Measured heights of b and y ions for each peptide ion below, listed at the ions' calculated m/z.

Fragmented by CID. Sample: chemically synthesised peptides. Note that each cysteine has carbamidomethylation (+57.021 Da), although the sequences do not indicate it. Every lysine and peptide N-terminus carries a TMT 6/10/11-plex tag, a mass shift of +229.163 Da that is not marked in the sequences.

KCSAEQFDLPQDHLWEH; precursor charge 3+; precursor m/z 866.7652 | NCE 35
712.866;100% <b8++> | 769.408;41% <b9++> | 939.477;41% <b12++> | 1222.109;23% <b16++> | 1064.548;17% <b14++>
1061.480;16% <y8> | 1008.006;15% <b13++> | 721.342;14% <y5> | 1157.588;13% <b15++> | 581.818;12% <b6++>
834.491;11% <b3> | 1174.564;11% <y9> | 517.789;8% <b5++> | 587.428;8% <b1> | 655.352;6% <b7++>
1424.724;6% <b8> | 1537.808;6% <b9> | 471.199;5% <y3> | 836.369;5% <y6> | 584.283;3% <y4>
817.934;3% <b10++> | 881.964;2% <b11++> | 882.902;2% <y14++> | 1034.570;2% <b5> | 1289.591;2% <y10>
453.268;1% <b4++> | 531.244;1% <y8++> | 718.833;1% <y11++> | 747.459;1% <b2> | 847.384;1% <y13++>
964.427;1% <y7> | 1162.629;1% <b6> | 1436.659;1% <y11>

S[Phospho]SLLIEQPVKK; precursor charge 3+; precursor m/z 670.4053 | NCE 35
465.331;100% <y4++> | 807.024;88% <y10++> | 650.424;75% <y7++> | 529.360;70% <y5++> | 706.966;58% <y8++>
376.276;55% <y1> | 593.882;43% <y6++> | 929.655;43% <y4> | 763.508;33% <y9++> | 597.285;32% <b3>
710.369;32% <b4> | 823.453;30% <b5> | 832.602;27% <y3> | 952.495;25% <b6> | 733.534;23% <y2>
817.470;20% <b10++> | 397.169;18% <b1> | 1080.554;17% <b7> | 1186.756;13% <y6> | 367.270;12% <y2++>
484.201;5% <b2> | 1057.713;5% <y5> | 416.805;3% <y3++> | 1276.675;2% <b9>

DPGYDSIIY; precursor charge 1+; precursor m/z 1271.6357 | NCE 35
1090.562;100% <b8> | 777.362;83% <b5> | 977.478;78% <b7> | 864.394;40% <b6> | 927.446;37% <y8>
662.335;10% <b4> | 499.271;3% <b3>

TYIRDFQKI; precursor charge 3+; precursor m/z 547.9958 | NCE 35
439.750;100% <b5++> | 494.281;82% <b2> | 489.360;80% <y2> | 764.487;66% <y4> | 607.365;56% <b3>
440.260;45% <y5++> | 382.237;42% <b4++> | 617.418;37% <y3> | 879.514;32% <y5> | 656.385;24% <y8++>
577.314;18% <b7++> | 513.284;14% <b6++> | 878.493;14% <b5> | 331.218;12% <b1> | 518.311;10% <y6++>
574.853;9% <y7++> | 763.466;6% <b4> | 755.943;4% <b8++> | 1153.620;3% <b7> | 309.213;2% <y3++>
1025.562;2% <b6> | 245.184;1% <y2++>

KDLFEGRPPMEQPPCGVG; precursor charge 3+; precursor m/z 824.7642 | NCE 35
944.014;100% <b12++> | 586.265;29% <y6> | 879.984;22% <b11++> | 1149.592;16% <b16++> | 652.890;15% <b7++>
587.428;12% <b1> | 662.810;11% <y12++> | 992.540;6% <b13++> | 351.731;5% <b2++> | 546.329;4% <b5++>
702.455;4% <b2> | 1168.513;4% <y11> | 489.213;3% <y5> | 481.807;2% <b4++> | 714.324;2% <y7>
749.943;2% <b9++> | 1091.650;2% <b5> | 1121.082;2% <b15++> | 408.273;1% <b3++> | 701.416;1% <b8++>
1381.635;1% <y13>

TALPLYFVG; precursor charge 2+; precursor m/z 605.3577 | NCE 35
888.539;100% <b6> | 1035.608;80% <b7> | 515.339;40% <b3> | 322.176;30% <y3> | 695.376;30% <y6>
725.476;20% <b5> | 485.239;10% <y4>

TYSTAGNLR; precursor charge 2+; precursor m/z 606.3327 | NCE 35
924.462;100% <b7> | 881.448;99% <y8> | 1037.547;56% <b8> | 718.384;54% <y7> | 753.398;47% <b5>
682.361;38% <b4> | 810.419;38% <b6> | 331.218;35% <b1> | 230.137;33% <y4++> | 494.281;29% <b2>
581.313;27% <b3> | 530.305;20% <y5> | 631.352;20% <y6> | 175.119;13% <y1> | 459.267;12% <y4>
288.203;6% <y2> | 402.246;3% <y3> | 441.227;1% <y8++>

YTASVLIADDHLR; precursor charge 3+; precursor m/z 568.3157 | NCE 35
726.353;100% <y6> | 751.419;79% <b5> | 864.503;61% <b6> | 655.316;52% <y5> | 839.437;49% <y7>
540.289;37% <y4> | 605.333;31% <y11++> | 708.372;21% <b11++> | 420.222;20% <y7++> | 652.350;18% <b4>
764.914;18% <b12++> | 363.680;17% <y6++> | 476.764;17% <y8++> | 288.203;15% <y2> | 425.262;14% <y3>
952.521;8% <y8> | 977.587;8% <b7> | 494.281;7% <b2> | 175.119;4% <y1> | 270.648;4% <y4++>
213.135;3% <y3++> | 328.162;3% <y5++> | 526.298;1% <y9++>

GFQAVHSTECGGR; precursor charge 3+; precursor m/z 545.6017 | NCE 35
732.424;100% <b5> | 766.315;76% <y7> | 633.356;59% <b4> | 478.761;44% <b7++> | 679.283;43% <y6>
435.245;40% <b6++> | 452.191;37% <y8++> | 674.807;37% <y12++> | 903.374;24% <y8> | 730.843;21% <b12++>
529.285;20% <b8++> | 562.319;20% <b3> | 434.260;17% <b2> | 449.193;16% <y4> | 578.235;15% <y5>
593.806;13% <b9++> | 501.725;9% <y9++> | 537.243;7% <y10++> | 175.119;6% <y1> | 225.100;2% <y4++>
289.162;2% <y3> | 601.273;2% <y11++> | 869.483;2% <b6> | 287.192;1% <b1> | 702.332;1% <b11++>
1002.442;1% <y9>

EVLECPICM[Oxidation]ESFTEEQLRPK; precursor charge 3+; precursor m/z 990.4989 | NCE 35
860.439;100% <b5> | 473.328;60% <y2> | 700.408;60% <b4> | 359.213;40% <b1> | 571.365;40% <b3>
732.406;40% <y10++> | 1055.529;40% <y15++> | 1070.575;40% <b7> | 1249.084;40% <b18++> | 376.276;20% <y1>
458.281;20% <b2> | 500.311;20% <y6++> | 629.430;20% <y3> | 742.514;20% <y4> | 950.461;20% <y13++>
1230.606;20% <b8> | 1256.608;20% <y18++> | 1376.774;20% <y9>

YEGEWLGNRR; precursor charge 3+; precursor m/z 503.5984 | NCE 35
401.228;100% <y6++> | 708.340;55% <b4> | 494.260;21% <y8++> | 667.838;21% <b9++> | 894.419;13% <b5>
522.276;10% <b2> | 175.119;6% <y1> | 579.298;5% <b3> | 308.188;4% <y5++> | 393.234;4% <b1>
558.781;3% <y9++> | 251.646;2% <y4++> | 615.369;2% <y5> | 445.263;1% <y3> | 1007.504;1% <b6>

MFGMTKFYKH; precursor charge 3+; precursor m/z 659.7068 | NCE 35
911.522;100% <b9++> | 808.955;24% <y9++> | 735.421;13% <y8++> | 577.827;12% <b6++> | 732.893;10% <b8++>
641.390;9% <y6++> | 361.211;6% <b1> | 651.361;6% <b7++> | 797.389;6% <b5> | 823.466;6% <y4>
513.335;5% <y2> | 590.866;4% <y5++> | 676.398;4% <y3> | 508.279;3% <b2> | 565.301;3% <b3>
696.341;3% <b4>